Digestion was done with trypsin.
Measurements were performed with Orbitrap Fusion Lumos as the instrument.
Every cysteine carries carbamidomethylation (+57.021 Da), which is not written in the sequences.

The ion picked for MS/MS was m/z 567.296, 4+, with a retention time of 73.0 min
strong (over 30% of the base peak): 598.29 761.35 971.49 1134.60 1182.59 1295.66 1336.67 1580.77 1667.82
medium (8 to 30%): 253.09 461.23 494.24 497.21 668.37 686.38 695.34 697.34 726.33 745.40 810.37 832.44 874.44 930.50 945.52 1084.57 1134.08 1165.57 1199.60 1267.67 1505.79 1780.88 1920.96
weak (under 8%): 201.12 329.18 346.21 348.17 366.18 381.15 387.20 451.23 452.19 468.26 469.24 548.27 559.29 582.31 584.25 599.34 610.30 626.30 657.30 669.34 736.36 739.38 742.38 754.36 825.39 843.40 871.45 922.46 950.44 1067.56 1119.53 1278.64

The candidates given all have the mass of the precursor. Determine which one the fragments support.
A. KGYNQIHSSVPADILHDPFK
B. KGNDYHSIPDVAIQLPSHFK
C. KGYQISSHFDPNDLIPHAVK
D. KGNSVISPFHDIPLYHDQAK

D, namely KGNSVISPFHDIPLYHDQAK.

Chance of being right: 99%
Peak annotations:
m/z 346.21: y3
m/z 461.23: y4
m/z 598.29: y5
m/z 761.35: y6
m/z 874.44: y7
m/z 971.49: y8
m/z 1084.57: y9
m/z 1199.60: y10
m/z 1336.67: y11
m/z 742.38: y12^2
m/z 1580.77: y13
m/z 1667.82: y14
m/z 1780.88: y15
m/z 387.20: b4
m/z 599.34: b6
m/z 686.38: b7
m/z 930.50: b9
m/z 1067.56: b10
m/z 1182.59: b11
m/z 1295.66: b12
m/z 1505.79: b14
m/z 1920.96: b17
m/z 201.12: y2-17
m/z 329.18: y3-17
m/z 468.26: b5-18
m/z 469.24: b5-17
m/z 668.37: b7-18
m/z 1165.57: b11-17
m/z 1278.64: b12-17
m/z 1267.67: a12
m/z 253.09: internal-HD
m/z 366.18: internal-HDI
m/z 381.15: internal-HDQ
m/z 452.19: internal-HDQA
m/z 497.21: internal-PFHD
m/z 610.30: internal-PFHDI
m/z 626.30: internal-PLYHD